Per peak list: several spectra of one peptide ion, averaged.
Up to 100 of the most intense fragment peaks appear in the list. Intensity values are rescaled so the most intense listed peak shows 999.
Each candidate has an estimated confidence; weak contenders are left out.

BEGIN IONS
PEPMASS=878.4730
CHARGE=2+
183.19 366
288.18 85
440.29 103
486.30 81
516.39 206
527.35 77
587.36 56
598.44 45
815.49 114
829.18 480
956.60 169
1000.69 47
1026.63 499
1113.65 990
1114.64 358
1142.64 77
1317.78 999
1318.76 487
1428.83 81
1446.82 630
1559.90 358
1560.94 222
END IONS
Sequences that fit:
- VPLEGFSALQGISGPQR 90%
Chemical formula: C78H126N22O24
Calculated mass: 1754.9315 Da
Share of listed intensity explained: 81%
Order not shown by the fragments: G5-F6, A8-R17
Ion assignments:
m/z 440.29: y4-NH3
m/z 527.35: y5-NH3
m/z 829.18: y16++
m/z 1026.63: y10
m/z 1113.65: y11
m/z 1114.64: y11 isotope
m/z 1317.78: y13
m/z 1318.76: y13 isotope
m/z 1428.83: y14-H2O
m/z 1446.82: y14
m/z 1559.90: y15
m/z 1560.94: y15 isotope

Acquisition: Organism(s): Zea mays. Precursor fragmentation: HCD. Fragments were measured at unit resolution, so match them within 0.5 m/z.